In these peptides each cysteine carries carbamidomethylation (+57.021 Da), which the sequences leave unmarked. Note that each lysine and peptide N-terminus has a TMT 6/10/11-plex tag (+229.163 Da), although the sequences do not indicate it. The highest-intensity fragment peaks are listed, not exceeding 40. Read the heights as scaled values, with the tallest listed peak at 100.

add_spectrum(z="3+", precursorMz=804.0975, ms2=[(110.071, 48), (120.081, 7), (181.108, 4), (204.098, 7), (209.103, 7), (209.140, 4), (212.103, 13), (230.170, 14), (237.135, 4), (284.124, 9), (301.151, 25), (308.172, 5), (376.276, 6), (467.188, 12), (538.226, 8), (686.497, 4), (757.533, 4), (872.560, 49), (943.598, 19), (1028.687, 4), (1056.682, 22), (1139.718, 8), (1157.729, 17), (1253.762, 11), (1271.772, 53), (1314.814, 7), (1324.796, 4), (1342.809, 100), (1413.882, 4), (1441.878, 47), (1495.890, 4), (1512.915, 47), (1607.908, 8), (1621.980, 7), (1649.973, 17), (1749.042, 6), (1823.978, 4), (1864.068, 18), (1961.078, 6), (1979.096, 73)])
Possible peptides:
1) KVADALTNAVAHVDDMPNA - 99%
Molecular formula: C98[13C]8H174N26[15N]2O33S; Theoretical neutral mass: 2409.2728 Da; Mass error: -0.9 ppm; Backbone bonds with an ion: 16 of 18; Protein: Hemoglobin subunit alpha (HBA1, P69905); Protein positions: 62-80; Precursor neutral mass: 2409.271 Da
Ions assigned:
* 110.071 = immonium H
* 181.108 = AH-CO internal
* 204.098 = y2
* 209.103 = AH internal
* 209.140 = HV-CO internal
* 212.103 = PN internal
* 230.170 = intact tag
* 237.135 = HV internal
* 284.124 = y3-NH3
* 301.151 = y3
* 308.172 = VAH internal
* 467.188 = HVDD internal
* 686.497 = b2
* 757.533 = b3
* 872.560 = b4
* 943.598 = b5
* 1028.687 = a6
* 1056.682 = b6
* 1139.718 = b7-H2O
* 1157.729 = b7
* 1253.762 = b8-H2O
* 1271.772 = b8
* 1314.814 = a9
* 1324.796 = b9-H2O
* 1342.809 = b9
* 1413.882 = a10
* 1441.878 = b10
* 1495.890 = b11-NH3
* 1512.915 = b11
* 1621.980 = a12
* 1649.973 = b12
* 1749.042 = b13
* 1864.068 = b14
* 1961.078 = b15-H2O
* 1979.096 = b15

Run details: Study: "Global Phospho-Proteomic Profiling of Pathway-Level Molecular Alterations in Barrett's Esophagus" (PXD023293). Sample organism: Homo sapiens. Sample details: material: esophageal biopsy; multiplexed: Barrett's esophagus, paired adjacent normal and non-Barrett's control biopsies. Enzyme: trypsin. Instrument of acquisition: Q Exactive HF-X. Fragments with a clear isotope pattern were recalculated as singly charged ions.